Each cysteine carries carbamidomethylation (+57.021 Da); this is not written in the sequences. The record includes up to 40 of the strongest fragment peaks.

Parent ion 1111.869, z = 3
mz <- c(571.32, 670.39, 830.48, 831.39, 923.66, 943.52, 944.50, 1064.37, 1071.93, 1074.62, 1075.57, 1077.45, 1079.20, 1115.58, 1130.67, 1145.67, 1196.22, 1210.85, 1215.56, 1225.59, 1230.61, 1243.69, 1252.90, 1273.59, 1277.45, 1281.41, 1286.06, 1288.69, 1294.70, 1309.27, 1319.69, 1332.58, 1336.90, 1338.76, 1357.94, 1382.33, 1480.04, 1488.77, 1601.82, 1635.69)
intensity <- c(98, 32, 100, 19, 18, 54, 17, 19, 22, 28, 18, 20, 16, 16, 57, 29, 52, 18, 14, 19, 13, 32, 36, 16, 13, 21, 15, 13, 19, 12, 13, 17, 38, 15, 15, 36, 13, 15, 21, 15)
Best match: DLTSDDVQQLQNMLGCELQAMLCVPVISR
Match confidence: firm, 99%
Next best: -
Chemical formula: C138H233N39O48S4 | Backbone bonds with an ion: 13 of 28 | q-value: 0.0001 | Measured neutral mass: 3332.585 Da
Assignments: 571.32 (y5) | 670.39 (y6) | 830.48 (y7) | 831.39 (y7 iso1) | 923.66 (y16(2+)) | 943.52 (y8) | 944.50 (y8 iso1) | 1074.62 (y9) | 1075.57 (y9 iso1) | 1115.58 (b10) | 1130.67 (b20(2+)) | 1145.67 (y10) | 1196.22 (b21(2+)) | 1225.59 (b11-H2O) | 1230.61 (y21(2+)) | 1243.69 (b11 or b22-H2O(2+)) | 1252.90 (b22(2+)) | 1273.59 (y11) | 1294.70 (y22(2+)) | 1332.58 (b23(2+)) | 1382.33 (b24(2+)) | 1480.04 (b26(2+)) | 1488.77 (b13) | 1601.82 (b14)

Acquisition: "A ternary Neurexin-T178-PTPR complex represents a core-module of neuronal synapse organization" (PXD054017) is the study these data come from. Organisms in this study: Mus musculus and Rattus norvegicus. Sample details: material: brain membrane fraction; genotype: NRX3 knockout; treatment: affinity purification with anti-NRX3; method: Orbitrap Elite, CID top10. Peptides were produced with trypsin as the protease. Acquired with CID fragmentation. Fragment masses are of low resolution, good to about 0.5 m/z.